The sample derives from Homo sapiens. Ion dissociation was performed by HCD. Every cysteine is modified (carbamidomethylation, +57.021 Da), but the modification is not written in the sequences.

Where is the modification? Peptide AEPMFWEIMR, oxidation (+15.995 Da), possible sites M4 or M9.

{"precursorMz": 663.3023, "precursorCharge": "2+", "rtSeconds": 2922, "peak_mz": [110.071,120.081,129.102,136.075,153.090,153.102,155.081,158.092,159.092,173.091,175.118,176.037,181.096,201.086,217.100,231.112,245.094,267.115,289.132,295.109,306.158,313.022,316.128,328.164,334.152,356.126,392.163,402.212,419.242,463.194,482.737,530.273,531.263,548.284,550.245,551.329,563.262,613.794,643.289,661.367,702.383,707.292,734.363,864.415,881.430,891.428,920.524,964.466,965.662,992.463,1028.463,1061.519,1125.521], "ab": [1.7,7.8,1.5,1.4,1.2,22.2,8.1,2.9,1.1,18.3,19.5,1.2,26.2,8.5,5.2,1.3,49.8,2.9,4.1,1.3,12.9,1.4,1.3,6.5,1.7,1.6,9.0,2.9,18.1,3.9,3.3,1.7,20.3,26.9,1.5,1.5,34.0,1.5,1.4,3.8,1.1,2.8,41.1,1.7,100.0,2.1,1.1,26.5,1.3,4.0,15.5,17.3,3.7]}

The modification resides on M4; written in full, AEPM(+15.99)FWEIMR. Evidence: y4 at 548.284, y5 at 734.363 and y6 at 881.430. Fits M4. Does not fit M9.

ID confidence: 99%
Marked peaks: 120.081 -> immonium F; 158.092 -> y1-NH3; 159.092 -> immonium W; 173.091 -> a2; 175.118 -> y1; 201.086 -> b2; 217.100 -> PM(+15.99)-CO internal; 245.094 -> PM(+15.99) internal; 267.115 -> M(+15.99)F-CO internal; 289.132 -> y2-NH3; 295.109 -> M(+15.99)F internal; 306.158 -> y2; 316.128 -> WE internal; 334.152 -> FW internal; 392.163 -> PM(+15.99)F internal; 402.212 -> y3-NH3; 419.242 -> y3; 463.194 -> FWE internal; 530.273 -> y4-H2O; 531.263 -> y4-NH3; 548.284 -> y4; 563.262 -> y8^2; 734.363 -> y5; 881.430 -> y6; 964.466 -> y7-CH4SO; 1028.463 -> y7; 1061.519 -> y8-CH4SO; 1125.521 -> y8